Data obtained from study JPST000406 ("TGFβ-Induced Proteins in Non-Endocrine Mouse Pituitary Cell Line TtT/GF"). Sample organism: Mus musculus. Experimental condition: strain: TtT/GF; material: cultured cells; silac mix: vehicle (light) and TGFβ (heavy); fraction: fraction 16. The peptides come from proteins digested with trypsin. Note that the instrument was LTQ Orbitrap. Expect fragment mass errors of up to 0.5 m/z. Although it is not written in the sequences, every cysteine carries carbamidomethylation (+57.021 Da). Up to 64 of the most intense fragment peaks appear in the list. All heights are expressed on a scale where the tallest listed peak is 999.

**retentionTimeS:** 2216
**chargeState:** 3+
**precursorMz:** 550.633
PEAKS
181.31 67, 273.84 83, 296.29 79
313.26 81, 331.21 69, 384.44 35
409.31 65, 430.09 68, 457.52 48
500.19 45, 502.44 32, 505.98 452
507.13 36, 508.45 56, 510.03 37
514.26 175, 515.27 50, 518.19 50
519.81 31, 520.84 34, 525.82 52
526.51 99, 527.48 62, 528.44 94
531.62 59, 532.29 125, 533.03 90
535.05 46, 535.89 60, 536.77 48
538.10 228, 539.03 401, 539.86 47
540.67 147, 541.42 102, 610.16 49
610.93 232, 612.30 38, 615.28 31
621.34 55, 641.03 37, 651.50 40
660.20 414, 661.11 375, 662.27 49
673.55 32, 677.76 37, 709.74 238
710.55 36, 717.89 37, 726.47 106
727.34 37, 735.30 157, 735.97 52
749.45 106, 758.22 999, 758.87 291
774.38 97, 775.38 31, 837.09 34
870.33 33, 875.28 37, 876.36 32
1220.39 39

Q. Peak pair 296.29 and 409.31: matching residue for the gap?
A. The step is 113.02; leucine or isoleucine (L/I) has residue mass 113.08 and matches it.

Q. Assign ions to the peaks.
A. y4^2+ = 273.84, y2 = 296.29, b3-H2O = 313.26, b3 = 331.21, y3 = 409.31, y13^3+ = 505.98, y8^2+ = 518.19, y10^2+ = 610.93, b6 = 615.28, b11^2+ = 621.34, y11^2+ = 660.20, b12^2+ = 677.76, y12^2+ = 709.74, b13-H2O^2+ = 726.47, b13^2+ = 735.30, y13-H2O^2+ = 749.45, y13^2+ = 758.22, y6 = 774.38, y10 = 1220.39

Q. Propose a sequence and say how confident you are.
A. K[Label:13C(6)]PVVGQCTIDHLDR[Label:13C(6)] - 99%

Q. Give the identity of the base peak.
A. m/z 758.22 is y13^2+: the last 13 residues (PVVGQCTIDHLDR), charge 2+.